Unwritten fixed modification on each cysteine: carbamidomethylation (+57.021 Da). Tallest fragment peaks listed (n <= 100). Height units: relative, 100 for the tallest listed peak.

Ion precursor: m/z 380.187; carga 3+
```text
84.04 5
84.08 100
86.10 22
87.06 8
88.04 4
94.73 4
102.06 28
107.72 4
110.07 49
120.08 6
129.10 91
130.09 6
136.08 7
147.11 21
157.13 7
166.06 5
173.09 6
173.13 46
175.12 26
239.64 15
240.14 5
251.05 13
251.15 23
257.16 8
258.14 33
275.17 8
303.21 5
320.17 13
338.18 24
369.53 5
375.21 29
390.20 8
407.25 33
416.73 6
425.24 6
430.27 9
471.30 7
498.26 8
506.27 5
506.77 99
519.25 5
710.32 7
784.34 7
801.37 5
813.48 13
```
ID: SLHPANEDQK
Confidence in the match: very strong, 99%
Formula: C47H75N15O18; Backbone bonds with an ion: 6 of 9; Species: Nasonia vitripennis; Observed mass: 1137.539 Da; Stretches of unproven order: S1-H3, P4-A5
Labelled peaks: 147.11: y1, 275.17: y2, 390.20: y3, 519.25: y4, 801.37: y7, 338.18: b3, 506.27: b5, 129.10: y1-H2O, 130.09: y1-NH3, 257.16: y2-H2O, 258.14: y2-NH3, 784.34: y7-NH3, 320.17: b3-H2O, 173.13: a2, 84.04: imm. E-H2O, 84.08: imm. K-NH3, 86.10: imm. L/I, 87.06: imm. N, 88.04: imm. D, 102.06: imm. E, 110.07: imm. H

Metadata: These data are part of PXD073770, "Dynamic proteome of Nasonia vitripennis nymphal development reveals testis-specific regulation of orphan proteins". Sample: Nasonia vitripennis. For digestion, trypsin was used. Acquisition instrument: Q Exactive HF.